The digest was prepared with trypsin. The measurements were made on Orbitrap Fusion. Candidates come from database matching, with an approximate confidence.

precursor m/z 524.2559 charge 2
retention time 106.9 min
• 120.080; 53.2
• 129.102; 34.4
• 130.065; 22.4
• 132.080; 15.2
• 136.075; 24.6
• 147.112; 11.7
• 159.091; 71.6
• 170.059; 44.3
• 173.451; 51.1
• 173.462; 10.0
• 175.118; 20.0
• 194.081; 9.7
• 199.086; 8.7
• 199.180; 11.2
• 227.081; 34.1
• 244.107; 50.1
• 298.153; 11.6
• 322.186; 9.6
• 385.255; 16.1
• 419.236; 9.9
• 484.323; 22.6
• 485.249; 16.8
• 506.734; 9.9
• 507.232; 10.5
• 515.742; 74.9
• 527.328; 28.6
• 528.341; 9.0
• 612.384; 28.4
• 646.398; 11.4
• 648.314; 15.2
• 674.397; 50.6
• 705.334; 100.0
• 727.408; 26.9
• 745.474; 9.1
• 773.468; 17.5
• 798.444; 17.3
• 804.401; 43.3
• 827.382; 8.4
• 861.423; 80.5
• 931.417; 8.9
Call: WGVGYYFR
Chance of being right: 99%
Alternatives: none
Molecular formula: C53H66N12O11; Precursor error: -0.1 ppm; Intensity explained: 50%; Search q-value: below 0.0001; Order not shown by the fragments: none
Identified fragments:
175.118  y1
322.186  y2
485.249  y3
648.314  y4
705.334  y5
804.401  y6
861.423  y7
244.107  b2
515.742  parent-NH3²⁺
120.080  imm. F
136.075  imm. Y
159.091  imm. W